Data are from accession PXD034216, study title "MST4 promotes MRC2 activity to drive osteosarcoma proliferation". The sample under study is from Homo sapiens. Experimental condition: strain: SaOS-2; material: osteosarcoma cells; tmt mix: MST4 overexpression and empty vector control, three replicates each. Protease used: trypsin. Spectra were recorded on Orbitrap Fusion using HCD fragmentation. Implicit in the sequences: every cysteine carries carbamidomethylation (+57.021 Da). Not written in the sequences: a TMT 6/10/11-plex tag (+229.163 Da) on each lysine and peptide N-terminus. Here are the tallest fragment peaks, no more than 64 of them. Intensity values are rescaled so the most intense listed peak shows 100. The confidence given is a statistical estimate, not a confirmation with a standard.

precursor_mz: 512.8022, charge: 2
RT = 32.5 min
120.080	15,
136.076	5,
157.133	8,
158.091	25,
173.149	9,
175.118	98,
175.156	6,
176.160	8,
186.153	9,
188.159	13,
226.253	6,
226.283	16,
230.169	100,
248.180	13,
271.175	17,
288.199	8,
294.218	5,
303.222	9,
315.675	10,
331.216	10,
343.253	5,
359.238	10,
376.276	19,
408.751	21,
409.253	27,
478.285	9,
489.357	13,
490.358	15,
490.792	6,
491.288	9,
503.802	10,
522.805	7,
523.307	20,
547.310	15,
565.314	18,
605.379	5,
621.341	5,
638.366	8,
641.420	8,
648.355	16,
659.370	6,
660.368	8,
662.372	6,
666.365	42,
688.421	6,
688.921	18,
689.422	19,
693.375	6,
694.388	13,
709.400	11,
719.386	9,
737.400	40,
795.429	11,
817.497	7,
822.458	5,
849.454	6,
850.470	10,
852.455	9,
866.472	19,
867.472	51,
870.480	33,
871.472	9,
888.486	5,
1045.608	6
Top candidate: TFSTALR (99%)
Modified residues: only the fixed ones | Elemental formula: C43[13C]4H78N11[15N]O13 | Theoretical neutral mass: 1023.5916 Da | Precursor mass error: -1.7 ppm | Explained intensity: 50% | Bonds covered: 6 of 6 | Precursor neutral mass: 1023.590 Da
Peak identities: 120.080 [immonium F], 158.091 [y(1)-NH3], 175.118 [y(1)], 230.169 [whole tag], 271.175 [y(2)-NH3], 288.199 [y(2)], 303.222 [a(1)], 331.216 [b(1)], 359.238 [y(3)], 478.285 [b(2)], 503.802 [prec-H2O++], 547.310 [y(5)], 565.314 [b(3)], 638.366 [a(4)], 648.355 [b(4)-H2O], 666.365 [b(4)], 694.388 [y(6)], 709.400 [a(5)], 719.386 [b(5)-H2O], 737.400 [b(5)], 850.470 [b(6)]